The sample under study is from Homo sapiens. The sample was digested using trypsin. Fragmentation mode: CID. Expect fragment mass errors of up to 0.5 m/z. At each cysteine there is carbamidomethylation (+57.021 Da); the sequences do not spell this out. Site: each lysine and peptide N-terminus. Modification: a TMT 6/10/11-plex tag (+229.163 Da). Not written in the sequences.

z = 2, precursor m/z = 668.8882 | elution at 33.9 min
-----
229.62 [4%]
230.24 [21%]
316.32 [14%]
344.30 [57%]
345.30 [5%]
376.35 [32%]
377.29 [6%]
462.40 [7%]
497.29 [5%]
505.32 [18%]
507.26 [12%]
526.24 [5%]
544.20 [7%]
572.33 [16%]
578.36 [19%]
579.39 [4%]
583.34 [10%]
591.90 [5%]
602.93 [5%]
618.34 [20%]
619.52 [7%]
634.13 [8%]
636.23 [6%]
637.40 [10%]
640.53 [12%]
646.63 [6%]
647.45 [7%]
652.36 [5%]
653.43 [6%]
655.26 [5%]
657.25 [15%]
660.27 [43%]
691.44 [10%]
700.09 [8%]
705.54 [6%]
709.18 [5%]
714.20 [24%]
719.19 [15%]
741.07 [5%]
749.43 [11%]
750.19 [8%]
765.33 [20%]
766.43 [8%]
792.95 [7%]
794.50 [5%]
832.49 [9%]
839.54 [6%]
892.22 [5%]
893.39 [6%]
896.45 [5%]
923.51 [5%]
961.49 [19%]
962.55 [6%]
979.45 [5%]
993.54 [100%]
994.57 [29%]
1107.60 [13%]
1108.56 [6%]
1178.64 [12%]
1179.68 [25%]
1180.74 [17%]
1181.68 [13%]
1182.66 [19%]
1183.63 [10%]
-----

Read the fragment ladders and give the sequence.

A precursor at m/z 668.8882 with charge 2+ means a neutral mass of 1335.762 Da.

y ladder (C-terminus first), start = water + proton (19.018):
y1 376.35: +357.33 = K(+229.16)
y2 505.32: +128.97 = E
y3 618.34: +113.02 = L/I
y4 765.33: +146.99 = F
y5 896.45: +131.12 = M
y6 993.54: +97.09 = P
Subtracting the last y ion from MH+: 343.23 = N with the terminal +229.16

Starting from a proton (1.007), the b series reads from the N-terminus:
b1 344.30: +343.29 = N with the terminal +229.16
b3 572.33: +228.03 = tentatively D + L/I, or E + V, or M + P, or N + N, order unknown
b5 832.49: +260.16 = tentatively E + M, or F + L/I, or L/I + M(+15.99), or P + Y, order unknown
b6 961.49: +129.00 = E
(MH+ - H2O) less the final b ion: 357.27 = K(+229.16)

The matching peptide is NPMFLEK; 1335.763 Da is its calculated mass. The mass differences alone cannot distinguish L from I.

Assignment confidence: 99%
Peak identities: y6 993.54, b1 344.30, parent-H2O++ 660.27, y1 376.35, y6 13C 994.57, y4 765.33, y3 618.34, b6 961.49, y2 505.32, b3 572.33, a1 316.32, b5 832.49, y4 13C 766.43, a3 544.20, y3 13C 619.52, y1 13C 377.29, b6 13C 962.55, y6++ 497.29, y5 896.45